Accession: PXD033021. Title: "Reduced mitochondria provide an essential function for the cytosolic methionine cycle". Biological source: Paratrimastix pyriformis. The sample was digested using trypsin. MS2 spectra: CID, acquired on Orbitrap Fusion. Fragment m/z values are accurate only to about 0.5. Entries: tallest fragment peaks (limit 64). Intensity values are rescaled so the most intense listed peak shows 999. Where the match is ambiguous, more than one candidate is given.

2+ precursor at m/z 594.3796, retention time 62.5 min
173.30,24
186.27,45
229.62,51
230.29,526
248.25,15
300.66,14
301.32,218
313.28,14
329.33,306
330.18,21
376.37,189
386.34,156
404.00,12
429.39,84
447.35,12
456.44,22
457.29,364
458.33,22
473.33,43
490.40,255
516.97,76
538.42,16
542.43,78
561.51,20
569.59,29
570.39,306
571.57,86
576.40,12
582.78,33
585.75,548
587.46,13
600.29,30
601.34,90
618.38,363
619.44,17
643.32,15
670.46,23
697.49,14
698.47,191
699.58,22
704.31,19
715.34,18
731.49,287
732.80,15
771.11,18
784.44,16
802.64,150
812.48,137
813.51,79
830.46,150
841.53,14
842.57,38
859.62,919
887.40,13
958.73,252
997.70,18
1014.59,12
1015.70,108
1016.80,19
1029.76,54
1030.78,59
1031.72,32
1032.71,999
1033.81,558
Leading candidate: (tmt)-VGAIQNK(tmt), probability 0.99
PTMs: a TMT 6/10/11-plex tag on the N-terminus and a TMT 6/10/11-plex tag on K7 | Molecular formula: C47[13C]8H96N12[15N]2O14 | Explained intensity: 59% | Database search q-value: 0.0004 | From protein: Beta-alanine synthase (PAPYR_7641, A0ABQ8UCJ0) | Observed mass: 1186.745 Da | Order not shown by the fragments: none
Fragment ions:
376.37,y1 +K(tmt)
490.40,y2 +N
618.38,y3 +Q
731.49,y4 +I
802.64,y5 +A
859.62,y6 +G
329.33,b1 +(tmt)-V
386.34,b2 +G
457.29,b3 +A
570.39,b4 +I
698.47,b5 +Q
812.48,b6 +N
473.33,y2-17
601.34,y3-17
842.57,y6-17
301.32,a1
429.39,a3
542.43,a4
670.46,a5
585.75,prec-18^2
458.33,b3 iso1
571.57,b4 iso1
619.44,y3 iso1
699.58,b5 iso1
813.51,b6 iso1